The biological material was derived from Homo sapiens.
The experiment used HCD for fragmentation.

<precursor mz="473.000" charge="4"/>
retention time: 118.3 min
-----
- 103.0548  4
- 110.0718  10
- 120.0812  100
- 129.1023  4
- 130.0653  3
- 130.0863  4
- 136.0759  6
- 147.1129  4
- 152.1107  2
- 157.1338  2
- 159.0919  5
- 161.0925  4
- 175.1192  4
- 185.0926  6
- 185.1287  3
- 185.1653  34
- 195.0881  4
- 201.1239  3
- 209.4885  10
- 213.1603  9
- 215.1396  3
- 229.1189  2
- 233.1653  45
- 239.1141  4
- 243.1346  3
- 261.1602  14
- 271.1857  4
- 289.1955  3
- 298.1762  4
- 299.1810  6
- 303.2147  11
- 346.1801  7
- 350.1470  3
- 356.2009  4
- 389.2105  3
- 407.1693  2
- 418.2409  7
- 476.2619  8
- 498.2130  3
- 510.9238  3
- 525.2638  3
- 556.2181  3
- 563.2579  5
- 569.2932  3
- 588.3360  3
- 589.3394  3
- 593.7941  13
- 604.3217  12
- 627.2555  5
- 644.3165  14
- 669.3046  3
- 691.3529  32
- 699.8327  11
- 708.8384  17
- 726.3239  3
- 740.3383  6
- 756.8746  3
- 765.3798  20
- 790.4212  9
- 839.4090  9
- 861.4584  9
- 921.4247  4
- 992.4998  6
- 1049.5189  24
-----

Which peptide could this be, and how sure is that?
FLVIETHGMAVSWDRK 99%

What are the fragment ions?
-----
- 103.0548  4 [?]
- 110.0718  10 [H immonium]
- 120.0812  100 [F immonium]
- 129.1023  4 [y1-H2O]
- 130.0653  3 [?]
- 130.0863  4 [y1-NH3]
- 136.0759  6 [?]
- 147.1129  4 [y1]
- 152.1107  2 [y2²⁺]
- 157.1338  2 [?]
- 159.0919  5 [W immonium]
- 161.0925  4 [?]
- 175.1192  4 [?]
- 185.0926  6 [?]
- 185.1287  3 [?]
- 185.1653  34 [int. LV-CO]
- 195.0881  4 [int. HG]
- 201.1239  3 [?]
- 209.4885  10 [?]
- 213.1603  9 [int. LV]
- 215.1396  3 [int. IE-CO]
- 229.1189  2 [?]
- 233.1653  45 [a2]
- 239.1141  4 [int. TH]
- 243.1346  3 [int. IE]
- 261.1602  14 [b2]
- 271.1857  4 [?]
- 289.1955  3 [?]
- 298.1762  4 [?]
- 299.1810  6 [?]
- 303.2147  11 [y2]
- 346.1801  7 [y5²⁺]
- 350.1470  3 [?]
- 356.2009  4 [?]
- 389.2105  3 [?]
- 407.1693  2 [?]
- 418.2409  7 [y3]
- 476.2619  8 [?]
- 498.2130  3 [?]
- 510.9238  3 [?]
- 525.2638  3 [y9²⁺]
- 556.2181  3 [?]
- 563.2579  5 [?]
- 569.2932  3 [?]
- 588.3360  3 [?]
- 589.3394  3 [?]
- 593.7941  13 [y10²⁺]
- 604.3217  12 [y4]
- 627.2555  5 [?]
- 644.3165  14 [y11²⁺]
- 669.3046  3 [?]
- 691.3529  32 [y5]
- 699.8327  11 [y12-H2O²⁺]
- 708.8384  17 [y12²⁺]
- 726.3239  3 [?]
- 740.3383  6 [?]
- 756.8746  3 [y13-NH3²⁺]
- 765.3798  20 [y13²⁺]
- 790.4212  9 [y6]
- 839.4090  9 [?]
- 861.4584  9 [y7]
- 921.4247  4 [?]
- 992.4998  6 [y8]
- 1049.5189  24 [y9]
-----

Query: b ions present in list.
b2.

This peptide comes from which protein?
Mucin-5B (MUC5B, Q9HC84), residues 992 to 1007.